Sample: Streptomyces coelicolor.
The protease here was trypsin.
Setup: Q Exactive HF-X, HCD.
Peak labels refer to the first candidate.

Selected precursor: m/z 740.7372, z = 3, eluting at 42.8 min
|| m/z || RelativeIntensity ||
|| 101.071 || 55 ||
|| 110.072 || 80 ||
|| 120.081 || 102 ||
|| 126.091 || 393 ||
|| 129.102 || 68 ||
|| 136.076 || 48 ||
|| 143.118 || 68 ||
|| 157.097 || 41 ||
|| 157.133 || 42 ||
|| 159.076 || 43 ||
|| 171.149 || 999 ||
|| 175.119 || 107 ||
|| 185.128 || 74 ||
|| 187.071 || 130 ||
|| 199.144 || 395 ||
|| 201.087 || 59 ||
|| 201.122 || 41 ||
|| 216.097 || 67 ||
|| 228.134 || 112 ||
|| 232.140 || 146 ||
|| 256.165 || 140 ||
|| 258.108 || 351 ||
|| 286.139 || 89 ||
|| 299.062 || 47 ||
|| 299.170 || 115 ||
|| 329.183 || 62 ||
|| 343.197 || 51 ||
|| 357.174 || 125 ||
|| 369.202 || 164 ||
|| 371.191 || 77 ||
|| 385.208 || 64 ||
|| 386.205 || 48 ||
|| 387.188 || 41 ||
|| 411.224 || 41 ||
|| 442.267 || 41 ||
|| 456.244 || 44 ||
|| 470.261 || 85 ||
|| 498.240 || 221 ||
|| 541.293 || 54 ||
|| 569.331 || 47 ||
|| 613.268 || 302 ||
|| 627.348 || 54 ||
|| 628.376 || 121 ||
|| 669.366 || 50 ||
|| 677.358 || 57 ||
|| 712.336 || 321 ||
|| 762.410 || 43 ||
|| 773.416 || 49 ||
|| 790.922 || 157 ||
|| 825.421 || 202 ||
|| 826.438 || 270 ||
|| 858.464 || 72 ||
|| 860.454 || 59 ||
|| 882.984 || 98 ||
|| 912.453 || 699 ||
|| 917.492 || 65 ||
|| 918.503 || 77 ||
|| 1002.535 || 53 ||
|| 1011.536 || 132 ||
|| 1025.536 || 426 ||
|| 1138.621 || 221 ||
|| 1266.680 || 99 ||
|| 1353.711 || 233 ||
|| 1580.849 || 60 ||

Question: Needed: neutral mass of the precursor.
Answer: With 1.00728 as the proton mass, (m/z − 1.00728) × 3 = 2219.190 Da.

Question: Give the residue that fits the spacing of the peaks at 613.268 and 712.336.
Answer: The gap equals 99.068 and corresponds to valine (V), which has a residue mass of 99.068.

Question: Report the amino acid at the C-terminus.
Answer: R, that is, arginine.

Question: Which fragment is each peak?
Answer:
| m/z | ion |
|---|---|
| 175.119 | y(1) +R |
| 232.140 | y(2) +G |
| 369.202 | y(3) +H |
| 498.240 | y(4) +E |
| 613.268 | y(5) +D |
| 712.336 | y(6) +V |
| 825.421 | y(7) +L |
| 912.453 | y(8) +S |
| 1025.536 | y(9) +L |
| 1138.621 | y(10) +L |
| 1266.680 | y(11) +Q |
| 1353.711 | y(12) +S |
| 677.358 | y(12)^2+ |
| 762.410 | y(13)^2+ +K(ac) |
| 1580.849 | y(14) +G |
| 790.922 | y(14)^2+ |
| 826.438 | y(15)^2+ +A |
| 882.984 | y(16)^2+ +L |
| 918.503 | y(17)^2+ +A |
| 1011.536 | y(19)^2+ +GE |
| 199.144 | b(2) +VV |
| 256.165 | b(3) +G |
| 385.208 | b(4) +E |
| 456.244 | b(5) +A |
| 569.331 | b(6) +L |
| 1002.535 | y(19)-H2O^2+ |
| 917.492 | b(18)-H2O^2+ |
| 171.149 | a(2) |
| 129.102 | int(VG-CO) |
| 157.097 | int(VG) |
| 157.133 | int(AL-CO) |
| 159.076 | int(GE-CO) |
| 185.128 | int(AL) |
| 187.071 | int(GE) |
| 201.087 | int(EA) |
| 201.122 | int(LS) |
| 216.097 | int(SQ) |
| 228.134 | int(GK(ac)) |
| 258.108 | int(GEA) |
| 286.139 | int(VGE) |
| 299.170 | int(AGK(ac)) |
| 329.183 | int(SQL) |
| 357.174 | int(VGEA) |
| 371.191 | int(GEAL) |
| 386.205 | int(K(ac)SQ) |
| 442.267 | int(SQLL) |
| 101.071 | imm. Q |
| 110.072 | imm. H |
| 126.091 | imm. K(ac)-NH3 |
| 143.118 | imm. K(ac) |

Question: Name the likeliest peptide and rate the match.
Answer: VVGEALAGK(ac)SQLLSLVDEHGR
Chance of being right: 99%

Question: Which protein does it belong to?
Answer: ATP-binding protein (SCO5169, Q9FBI9), residues 47 to 67.